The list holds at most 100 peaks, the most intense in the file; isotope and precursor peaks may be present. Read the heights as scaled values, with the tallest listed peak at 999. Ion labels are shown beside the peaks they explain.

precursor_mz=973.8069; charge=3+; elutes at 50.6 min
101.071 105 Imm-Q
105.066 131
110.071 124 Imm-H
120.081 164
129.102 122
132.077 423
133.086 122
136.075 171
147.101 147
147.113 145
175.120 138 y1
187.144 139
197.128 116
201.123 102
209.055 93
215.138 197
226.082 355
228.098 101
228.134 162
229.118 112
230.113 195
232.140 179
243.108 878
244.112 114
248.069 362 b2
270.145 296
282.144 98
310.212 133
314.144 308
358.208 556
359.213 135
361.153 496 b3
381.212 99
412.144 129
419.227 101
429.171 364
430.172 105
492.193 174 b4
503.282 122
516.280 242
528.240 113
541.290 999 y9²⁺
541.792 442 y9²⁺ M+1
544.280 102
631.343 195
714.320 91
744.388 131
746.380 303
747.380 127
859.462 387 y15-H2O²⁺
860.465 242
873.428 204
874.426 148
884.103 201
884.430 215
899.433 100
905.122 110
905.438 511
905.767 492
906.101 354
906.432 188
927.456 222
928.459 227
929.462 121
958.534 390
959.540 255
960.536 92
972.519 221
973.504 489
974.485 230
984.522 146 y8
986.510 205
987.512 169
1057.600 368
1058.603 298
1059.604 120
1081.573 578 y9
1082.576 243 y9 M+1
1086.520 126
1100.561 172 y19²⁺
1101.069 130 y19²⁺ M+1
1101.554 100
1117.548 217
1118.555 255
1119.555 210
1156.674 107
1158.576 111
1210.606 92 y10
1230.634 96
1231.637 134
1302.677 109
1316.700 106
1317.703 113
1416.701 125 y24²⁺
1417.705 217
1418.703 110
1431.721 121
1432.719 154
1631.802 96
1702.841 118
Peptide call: SC(cam)LMIDPTEHPMLLAEPPLNTQQQR
Posterior probability: 90%
Modifications: carbamidomethylation on C2
Elemental formula: C124H203N35O40S3
Calculated monoisotopic mass: 2918.4089 Da
Cleavages seen: 9 of 24
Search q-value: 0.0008
Residues whose order the peaks leave open: I5-D6, P7-A15, P18-Q24

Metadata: The sample comes from Arabidopsis thaliana. Sample details: material: anthers; time: flower stage 12-15; genotype: QQS overexpression (35S:QQS-Flag); extract: anti-FLAG immunoprecipitation. Proteolytic enzyme: trypsin. The fragmentation method was HCD, and the measurements were made on LTQ.